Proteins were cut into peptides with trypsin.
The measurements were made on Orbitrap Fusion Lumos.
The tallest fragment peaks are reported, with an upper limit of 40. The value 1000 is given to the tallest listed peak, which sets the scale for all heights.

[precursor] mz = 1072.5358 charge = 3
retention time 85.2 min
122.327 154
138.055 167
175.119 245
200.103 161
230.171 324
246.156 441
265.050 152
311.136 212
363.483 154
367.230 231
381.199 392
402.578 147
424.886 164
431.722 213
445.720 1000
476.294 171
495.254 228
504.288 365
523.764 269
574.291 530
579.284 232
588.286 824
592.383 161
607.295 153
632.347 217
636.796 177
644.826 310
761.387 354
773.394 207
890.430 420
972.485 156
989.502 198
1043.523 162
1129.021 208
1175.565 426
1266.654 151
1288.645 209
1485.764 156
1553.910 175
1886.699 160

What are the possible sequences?
(+229.16)-HHQEEVGELLGQIQGC(+57.02)GAAQAQAQAEAR
P(correct): 99%

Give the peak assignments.
y1 175.12 | internal-AQ 200.10 | whole tag 230.17 | y2 246.16 | b1 367.23 | b4^2+ 381.20 | b5^2+ 445.72 | a2 476.29 | b6^2+ 495.25 | b2 504.29 | b7^2+ 523.76 | y5 574.29 | b8-H2O^2+ 579.28 | b8^2+ 588.29 | b3 632.35 | b9^2+ 644.83 | b4 761.39 | y7 773.39 | b5 890.43 | y9 972.49 | b6 989.50 | y10 1043.52 | b8 1175.57 | b9 1288.65